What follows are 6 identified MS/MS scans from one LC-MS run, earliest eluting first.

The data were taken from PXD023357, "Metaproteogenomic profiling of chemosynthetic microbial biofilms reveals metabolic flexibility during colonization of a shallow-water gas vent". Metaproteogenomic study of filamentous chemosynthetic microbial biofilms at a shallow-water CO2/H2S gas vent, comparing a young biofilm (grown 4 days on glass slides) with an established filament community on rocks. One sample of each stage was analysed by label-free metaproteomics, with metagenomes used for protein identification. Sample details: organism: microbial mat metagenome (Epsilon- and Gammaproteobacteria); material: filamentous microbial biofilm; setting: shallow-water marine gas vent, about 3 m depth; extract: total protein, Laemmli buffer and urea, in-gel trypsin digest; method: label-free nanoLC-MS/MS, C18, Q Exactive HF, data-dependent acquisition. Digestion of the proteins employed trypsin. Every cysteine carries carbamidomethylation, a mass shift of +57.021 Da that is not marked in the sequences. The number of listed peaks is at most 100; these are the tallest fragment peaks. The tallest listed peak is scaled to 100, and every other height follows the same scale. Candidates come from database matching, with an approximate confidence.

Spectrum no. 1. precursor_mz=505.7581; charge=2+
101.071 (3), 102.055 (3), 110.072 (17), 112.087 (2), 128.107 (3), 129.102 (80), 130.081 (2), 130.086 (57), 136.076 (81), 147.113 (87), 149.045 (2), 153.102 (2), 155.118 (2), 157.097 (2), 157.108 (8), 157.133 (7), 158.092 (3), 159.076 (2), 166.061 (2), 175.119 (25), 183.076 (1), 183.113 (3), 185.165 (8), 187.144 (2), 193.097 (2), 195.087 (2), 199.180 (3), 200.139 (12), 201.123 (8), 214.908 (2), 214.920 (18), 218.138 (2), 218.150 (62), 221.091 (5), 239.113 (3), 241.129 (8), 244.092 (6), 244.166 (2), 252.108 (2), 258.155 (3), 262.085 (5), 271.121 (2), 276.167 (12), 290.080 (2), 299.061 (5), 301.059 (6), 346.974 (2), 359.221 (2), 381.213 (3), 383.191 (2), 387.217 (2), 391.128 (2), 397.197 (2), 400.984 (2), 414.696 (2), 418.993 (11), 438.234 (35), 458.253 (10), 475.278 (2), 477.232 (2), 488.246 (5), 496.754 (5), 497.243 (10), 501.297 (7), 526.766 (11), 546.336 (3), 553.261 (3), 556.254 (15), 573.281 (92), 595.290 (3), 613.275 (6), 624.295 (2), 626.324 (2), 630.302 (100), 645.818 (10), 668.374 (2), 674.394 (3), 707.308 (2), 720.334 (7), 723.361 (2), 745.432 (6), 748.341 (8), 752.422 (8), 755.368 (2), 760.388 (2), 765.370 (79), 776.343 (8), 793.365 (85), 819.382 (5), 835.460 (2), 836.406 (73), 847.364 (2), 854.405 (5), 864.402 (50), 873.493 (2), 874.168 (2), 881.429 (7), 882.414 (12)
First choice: RMVADGYAK
Conf.: 99%
Could also be: none
Formula: C43H71N13O13S; Observed mass: 1009.502 Da
Fragment annotation: 112.087 = imm. R-NH3; 129.102 = y1-H2O; 130.086 = y1-NH3; 136.076 = imm. Y; 147.113 = y1; 193.097 = int(GY-CO); 200.139 = y2-H2O; 201.123 = y2-NH3; 218.150 = y2; 221.091 = int(GY); 244.092 = int(ADG); 271.121 = b2-NH3; 359.221 = a3; 381.213 = y3; 387.217 = b3; 438.234 = y4; 458.253 = b4; 496.754 = precursor-H2O++; 497.243 = precursor-NH3++; 553.261 = y5; 556.254 = b5-NH3; 573.281 = b5; 613.275 = b6-NH3; 624.295 = y6; 630.302 = b6; 723.361 = y7; 765.370 = a7; 776.343 = b7-NH3; 793.365 = b7; 836.406 = a8; 854.405 = y8; 864.402 = b8

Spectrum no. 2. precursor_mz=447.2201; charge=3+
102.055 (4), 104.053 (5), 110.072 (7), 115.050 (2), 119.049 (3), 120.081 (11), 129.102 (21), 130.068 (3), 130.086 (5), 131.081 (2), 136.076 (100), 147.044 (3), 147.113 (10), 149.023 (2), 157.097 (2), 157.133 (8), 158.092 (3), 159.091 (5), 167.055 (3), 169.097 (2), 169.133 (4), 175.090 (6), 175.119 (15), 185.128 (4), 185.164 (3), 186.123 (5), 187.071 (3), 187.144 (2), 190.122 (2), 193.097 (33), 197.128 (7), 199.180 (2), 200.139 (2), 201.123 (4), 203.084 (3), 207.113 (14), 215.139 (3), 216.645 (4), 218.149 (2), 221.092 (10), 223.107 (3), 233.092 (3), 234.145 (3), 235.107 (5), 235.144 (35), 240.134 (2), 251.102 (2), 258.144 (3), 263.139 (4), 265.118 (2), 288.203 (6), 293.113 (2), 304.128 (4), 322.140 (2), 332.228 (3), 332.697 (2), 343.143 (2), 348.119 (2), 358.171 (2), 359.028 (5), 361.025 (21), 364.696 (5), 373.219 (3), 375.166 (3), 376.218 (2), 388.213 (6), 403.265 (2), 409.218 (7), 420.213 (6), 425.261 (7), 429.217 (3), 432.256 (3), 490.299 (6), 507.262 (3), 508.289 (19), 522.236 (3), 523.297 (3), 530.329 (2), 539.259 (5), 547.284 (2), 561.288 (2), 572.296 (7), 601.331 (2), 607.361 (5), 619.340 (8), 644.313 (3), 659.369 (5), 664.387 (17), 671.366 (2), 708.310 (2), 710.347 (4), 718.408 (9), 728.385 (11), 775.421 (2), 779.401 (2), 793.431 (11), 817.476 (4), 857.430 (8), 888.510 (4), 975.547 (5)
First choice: YVGYEGVM(ox)HIR
Conf.: 99%
Could also be: none
Formula: C60H90N16O17S; Observed mass: 1338.638 Da
Fragment annotation: 102.055 = imm. E; 104.053 = imm. M; 110.072 = imm. H; 136.076 = imm. Y; 158.092 = y1-NH3; 175.119 = y1; 235.144 = a2; 263.139 = b2; 288.203 = y2; 332.697 = y6-CH4SO++; 364.696 = y6++; 420.213 = y7-H2O++; 425.261 = y3; 429.217 = y7++; 507.262 = y9-CH4SO++; 539.259 = y9++; 572.296 = y4; 664.387 = y6-CH4SO; 671.366 = y5; 728.385 = y6; 793.431 = y7-CH4SO; 857.430 = y7

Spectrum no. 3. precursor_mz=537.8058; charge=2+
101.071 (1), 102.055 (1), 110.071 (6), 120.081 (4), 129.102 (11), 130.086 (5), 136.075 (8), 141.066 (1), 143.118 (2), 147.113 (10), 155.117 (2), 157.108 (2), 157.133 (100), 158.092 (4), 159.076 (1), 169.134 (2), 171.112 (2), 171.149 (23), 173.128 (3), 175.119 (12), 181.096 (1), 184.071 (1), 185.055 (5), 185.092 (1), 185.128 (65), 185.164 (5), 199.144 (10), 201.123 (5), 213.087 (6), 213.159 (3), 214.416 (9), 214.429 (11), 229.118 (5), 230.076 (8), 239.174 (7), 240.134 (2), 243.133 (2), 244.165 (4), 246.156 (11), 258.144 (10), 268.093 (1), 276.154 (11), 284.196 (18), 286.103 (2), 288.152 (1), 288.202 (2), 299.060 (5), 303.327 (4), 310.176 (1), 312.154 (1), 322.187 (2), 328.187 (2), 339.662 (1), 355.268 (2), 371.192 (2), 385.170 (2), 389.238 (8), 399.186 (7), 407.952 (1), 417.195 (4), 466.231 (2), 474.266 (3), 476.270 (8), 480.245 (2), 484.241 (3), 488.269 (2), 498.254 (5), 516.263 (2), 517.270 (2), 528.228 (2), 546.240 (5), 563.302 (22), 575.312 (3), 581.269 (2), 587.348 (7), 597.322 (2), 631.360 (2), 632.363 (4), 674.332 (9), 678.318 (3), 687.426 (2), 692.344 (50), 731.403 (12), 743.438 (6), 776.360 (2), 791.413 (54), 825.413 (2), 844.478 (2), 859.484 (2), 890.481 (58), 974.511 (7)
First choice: AIVVESSLEK
Conf.: 99%
Could also be: none
Formula: C47H83N11O17; Observed mass: 1073.597 Da
Fragment annotation: 102.055 = imm. E; 129.102 = y1-H2O; 130.086 = y1-NH3; 147.113 = y1; 157.133 = a2; 171.149 = int(VV-CO); 173.128 = int(SL-CO); 185.128 = b2; 185.164 = int(IV-CO); 199.144 = int(VV); 201.123 = int(SL); 213.159 = int(IV); 229.118 = int(VE); 243.133 = int(LE); 258.144 = y2-H2O; 276.154 = y2; 284.196 = b3; 288.152 = int(SSL); 310.176 = int(VVE-H2O); 328.187 = int(VVE); 389.238 = y3; 417.195 = int(ESSL); 476.270 = y4; 563.302 = y5; 674.332 = y6-H2O; 692.344 = y6; 791.413 = y7; 890.481 = y8

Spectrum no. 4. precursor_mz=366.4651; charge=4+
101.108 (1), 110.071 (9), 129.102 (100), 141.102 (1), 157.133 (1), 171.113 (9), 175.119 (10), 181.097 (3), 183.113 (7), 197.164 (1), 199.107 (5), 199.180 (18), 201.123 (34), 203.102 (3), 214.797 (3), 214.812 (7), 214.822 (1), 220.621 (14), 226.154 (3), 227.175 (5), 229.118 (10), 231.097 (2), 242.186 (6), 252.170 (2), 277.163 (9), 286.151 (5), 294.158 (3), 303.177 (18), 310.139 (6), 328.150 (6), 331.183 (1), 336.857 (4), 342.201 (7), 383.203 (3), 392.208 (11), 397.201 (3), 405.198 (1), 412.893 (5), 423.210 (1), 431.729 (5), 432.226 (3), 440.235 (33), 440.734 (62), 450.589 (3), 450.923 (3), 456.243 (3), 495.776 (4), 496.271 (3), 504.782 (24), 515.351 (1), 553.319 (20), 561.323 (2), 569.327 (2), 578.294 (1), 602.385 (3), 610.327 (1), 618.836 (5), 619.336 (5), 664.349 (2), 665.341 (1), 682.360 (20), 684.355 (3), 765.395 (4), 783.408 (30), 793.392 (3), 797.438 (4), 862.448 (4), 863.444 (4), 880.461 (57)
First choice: ILDIEPTKLHQR
Conf.: 99%
Could also be: none
Formula: C65H111N19O19; Observed mass: 1461.831 Da
Fragment annotation: 101.108 = imm. K; 110.071 = imm. H; 175.119 = y1; 199.180 = a2; 220.621 = y3++; 227.175 = b2; 277.163 = y4++; 286.151 = y2-NH3; 303.177 = y2; 310.139 = int(EPT-H2O); 328.150 = int(EPT); 336.857 = y8+++; 342.201 = b3; 412.893 = y10+++; 423.210 = y3-NH3; 440.235 = y3; 450.589 = y11+++; 450.923 = y11+++ iso1; 456.243 = int(EPTK); 495.776 = y8-H2O++; 496.271 = y8-NH3++; 504.782 = y8++; 553.319 = y4; 561.323 = y9++; 610.327 = y10-NH3++; 618.836 = y10++; 619.336 = y10++ iso1

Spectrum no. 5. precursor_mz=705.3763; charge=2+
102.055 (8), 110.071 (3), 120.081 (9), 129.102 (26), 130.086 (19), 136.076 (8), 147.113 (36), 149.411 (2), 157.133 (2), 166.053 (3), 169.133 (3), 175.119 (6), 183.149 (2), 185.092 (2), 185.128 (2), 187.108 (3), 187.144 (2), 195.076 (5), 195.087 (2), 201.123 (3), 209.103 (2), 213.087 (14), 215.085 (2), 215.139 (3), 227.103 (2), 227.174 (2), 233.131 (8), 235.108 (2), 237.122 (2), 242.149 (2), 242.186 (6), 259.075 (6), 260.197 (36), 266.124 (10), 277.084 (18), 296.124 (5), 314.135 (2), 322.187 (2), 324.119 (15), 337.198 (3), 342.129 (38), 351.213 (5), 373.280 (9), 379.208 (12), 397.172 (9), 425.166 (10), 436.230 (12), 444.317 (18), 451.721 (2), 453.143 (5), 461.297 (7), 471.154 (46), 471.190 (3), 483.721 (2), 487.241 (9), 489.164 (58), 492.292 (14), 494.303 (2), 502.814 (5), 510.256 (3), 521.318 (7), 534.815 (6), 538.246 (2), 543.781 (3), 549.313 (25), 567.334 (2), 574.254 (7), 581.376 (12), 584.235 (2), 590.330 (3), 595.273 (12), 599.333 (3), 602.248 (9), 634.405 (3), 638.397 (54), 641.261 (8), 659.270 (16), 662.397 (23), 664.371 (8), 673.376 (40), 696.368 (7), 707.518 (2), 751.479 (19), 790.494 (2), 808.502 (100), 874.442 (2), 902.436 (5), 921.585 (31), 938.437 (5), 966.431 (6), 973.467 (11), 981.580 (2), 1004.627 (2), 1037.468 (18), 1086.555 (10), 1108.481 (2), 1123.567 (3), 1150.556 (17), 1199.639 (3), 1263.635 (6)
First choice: (pyro)-QTEM(ox)LGLGHAILK
Conf.: 99%
Could also be: none
Formula: C62H104N16O19S; Observed mass: 1408.738 Da
Fragment annotation: 102.055 = imm. E; 110.071 = imm. H; 129.102 = y1-H2O; 130.086 = y1-NH3; 147.113 = y1; 157.133 = int(AI-CO); 185.092 = a2; 185.128 = int(AI); 195.076 = b2-H2O; 195.087 = int(GH); 209.103 = int(HA); 213.087 = b2; 227.174 = int(IL); 242.186 = y2-H2O; 259.075 = int(EM(ox)-H2O); 260.197 = y2; 266.124 = int(GHA); 277.084 = int(EM(ox)); 314.135 = a3; 322.187 = int(HAI); 324.119 = b3-H2O; 342.129 = b3; 373.280 = y3; 379.208 = int(LGHA); 425.166 = b4-CH4SO; 444.317 = y4; 461.297 = y9++; 471.154 = b4-H2O; 483.721 = b9++; 489.164 = b4; 502.814 = y10-CH4SO++; 534.815 = y10++; 538.246 = b5-CH4SO; 567.334 = y11-CH4SO++; 574.254 = a5; 581.376 = y5; 584.235 = b5-H2O; 590.330 = y11-H2O++; 595.273 = b6-CH4SO; 599.333 = y11++; 602.248 = b5; 638.397 = y6; 641.261 = b6-H2O; 659.270 = b6; 673.376 = precursor-CH4SO++; 696.368 = precursor-H2O++; 751.479 = y7; 808.502 = y8; 902.436 = b9-CH4SO; 921.585 = y9; 938.437 = a9; 966.431 = b9; 973.467 = b10-CH4SO; 1004.627 = y10-CH4SO; 1037.468 = b10; 1086.555 = b11-CH4SO; 1150.556 = b11; 1199.639 = b12-CH4SO; 1263.635 = b12

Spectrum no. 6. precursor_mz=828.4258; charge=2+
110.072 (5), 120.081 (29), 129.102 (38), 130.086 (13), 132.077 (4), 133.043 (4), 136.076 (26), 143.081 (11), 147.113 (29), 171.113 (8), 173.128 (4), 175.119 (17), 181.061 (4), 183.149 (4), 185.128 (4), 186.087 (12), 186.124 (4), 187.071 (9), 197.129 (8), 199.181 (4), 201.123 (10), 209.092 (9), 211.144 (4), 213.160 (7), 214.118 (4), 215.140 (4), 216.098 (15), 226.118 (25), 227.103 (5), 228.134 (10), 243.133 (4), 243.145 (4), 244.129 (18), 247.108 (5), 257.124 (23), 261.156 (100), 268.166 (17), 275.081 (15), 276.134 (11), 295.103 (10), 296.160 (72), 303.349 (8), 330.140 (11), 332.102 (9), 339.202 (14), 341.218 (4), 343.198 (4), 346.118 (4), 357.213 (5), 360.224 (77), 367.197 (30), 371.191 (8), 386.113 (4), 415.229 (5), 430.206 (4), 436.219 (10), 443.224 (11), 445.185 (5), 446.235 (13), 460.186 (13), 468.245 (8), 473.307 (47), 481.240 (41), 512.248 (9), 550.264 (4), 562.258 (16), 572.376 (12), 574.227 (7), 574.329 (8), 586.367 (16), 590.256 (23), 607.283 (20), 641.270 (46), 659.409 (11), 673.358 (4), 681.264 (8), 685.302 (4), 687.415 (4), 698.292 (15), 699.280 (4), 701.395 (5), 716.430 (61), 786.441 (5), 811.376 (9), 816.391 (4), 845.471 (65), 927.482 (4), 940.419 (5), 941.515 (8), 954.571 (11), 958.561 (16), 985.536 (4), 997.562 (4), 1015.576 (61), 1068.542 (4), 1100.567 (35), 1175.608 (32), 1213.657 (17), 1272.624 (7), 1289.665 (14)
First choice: (pyro)-QIAANCGLEGSVIVNK
Conf.: 99%
Could also be: none
Formula: C70H118N20O24S; Observed mass: 1654.837 Da
Fragment annotation: 129.102 = y1-H2O; 130.086 = y1-NH3; 133.043 = imm. C(cam); 143.081 = int(AA); 147.113 = y1; 171.113 = int(GL); 185.128 = int(IA); 186.087 = int(AN); 186.124 = int(VN-CO); 187.071 = int(EG); 197.129 = a2; 213.160 = int(VI); 214.118 = int(VN); 215.140 = int(LE-CO); 243.133 = int(LE); 243.145 = y2-H2O; 244.129 = y2-NH3; 257.124 = int(AAN); 261.156 = y2; 268.166 = a3; 275.081 = int(NC); 296.160 = b3; 332.102 = int(NCG); 339.202 = a4; 343.198 = y3-NH3; 346.118 = int(ANC); 357.213 = int(GSVI); 360.224 = y3; 367.197 = b4; 445.185 = int(NCGL); 460.186 = int(CGLE); 473.307 = y4; 481.240 = b5; 572.376 = y5; 641.270 = b6; 659.409 = y6; 681.264 = b7-NH3; 698.292 = b7; 716.430 = y7; 811.376 = b8; 845.471 = y8; 940.419 = b9; 958.561 = y9; 997.562 = y10-H2O; 1015.576 = y10; 1175.608 = y11; 1272.624 = y12-NH3